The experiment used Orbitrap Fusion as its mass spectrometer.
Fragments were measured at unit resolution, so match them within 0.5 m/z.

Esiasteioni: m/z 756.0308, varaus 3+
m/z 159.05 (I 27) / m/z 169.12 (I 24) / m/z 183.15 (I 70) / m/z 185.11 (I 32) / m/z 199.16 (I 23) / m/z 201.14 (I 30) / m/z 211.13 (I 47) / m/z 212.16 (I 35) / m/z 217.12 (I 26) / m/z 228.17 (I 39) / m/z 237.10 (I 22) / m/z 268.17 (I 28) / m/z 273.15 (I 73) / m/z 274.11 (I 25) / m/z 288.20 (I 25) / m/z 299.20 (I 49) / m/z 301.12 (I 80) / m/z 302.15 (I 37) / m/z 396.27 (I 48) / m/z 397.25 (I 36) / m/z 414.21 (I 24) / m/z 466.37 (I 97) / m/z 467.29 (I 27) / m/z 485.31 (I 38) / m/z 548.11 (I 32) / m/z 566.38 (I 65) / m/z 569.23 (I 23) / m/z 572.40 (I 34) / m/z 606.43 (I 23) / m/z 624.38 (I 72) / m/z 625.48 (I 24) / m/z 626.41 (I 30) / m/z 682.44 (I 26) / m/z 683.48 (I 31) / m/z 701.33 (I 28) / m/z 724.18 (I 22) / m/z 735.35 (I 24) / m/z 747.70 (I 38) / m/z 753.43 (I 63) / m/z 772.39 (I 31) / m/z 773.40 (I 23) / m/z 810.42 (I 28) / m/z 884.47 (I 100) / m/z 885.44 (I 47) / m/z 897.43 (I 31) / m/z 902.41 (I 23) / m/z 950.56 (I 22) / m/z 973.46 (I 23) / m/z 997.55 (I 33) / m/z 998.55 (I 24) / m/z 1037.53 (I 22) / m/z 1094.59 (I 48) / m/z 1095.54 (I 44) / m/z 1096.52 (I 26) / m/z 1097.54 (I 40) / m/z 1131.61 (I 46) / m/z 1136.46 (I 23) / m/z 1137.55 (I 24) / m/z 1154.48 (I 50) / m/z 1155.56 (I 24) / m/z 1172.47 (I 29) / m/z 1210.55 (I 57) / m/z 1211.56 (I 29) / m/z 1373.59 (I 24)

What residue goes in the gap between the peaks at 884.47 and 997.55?
They sit 113.08 apart, and that matches leucine or isoleucine (L/I) (residue mass 113.08).

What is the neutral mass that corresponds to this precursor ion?
The m/z less the proton mass (1.00728), all multiplied by 3, is 2265.071 Da.

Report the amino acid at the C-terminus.
Lysine, K.

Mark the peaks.
| m/z | ion |
|---|---|
| 268.17 | y2 +IK[Label:13C(6)15N(2)] |
| 185.11 | y3++ +T |
| 466.37 | y4 +P |
| 624.38 | y6 +GT |
| 753.43 | y7 +E |
| 884.47 | y8 +M |
| 997.55 | y9 +L |
| 1094.59 | y10 +P |
| 548.11 | y10++ |
| 228.17 | b2 +LN |
| 682.44 | b6 |
| 810.42 | b7 +Q |
| 897.43 | b8 +S |
| 1172.47 | b11 +STS |
| 606.43 | y6-H2O |
| 735.35 | y7-H2O |
| 211.13 | b2-NH3 |
| 626.41 | b12-H2O++ |
| 467.29 | y4 M+1 |
| 625.48 | y6 M+1 |
| 885.44 | y8 M+1 |
| 998.55 | y9 M+1 |

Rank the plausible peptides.
* LNDSDHQSSTSPLMEGTPTIK[Label:13C(6)15N(2)], confident

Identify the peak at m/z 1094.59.
Assignment for m/z 1094.59: y10, i.e. the last 10 residues (PLMEGTPTIK), charge 1+.

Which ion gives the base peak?
The annotation at m/z 884.47 is y8, which stands for the last 8 residues (MEGTPTIK), charge 1+.

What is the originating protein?
Vam6/Vps39-like protein (VPS39, Q96JC1), residues 431 to 451.

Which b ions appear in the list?
b2, b6, b7, b8 and b11.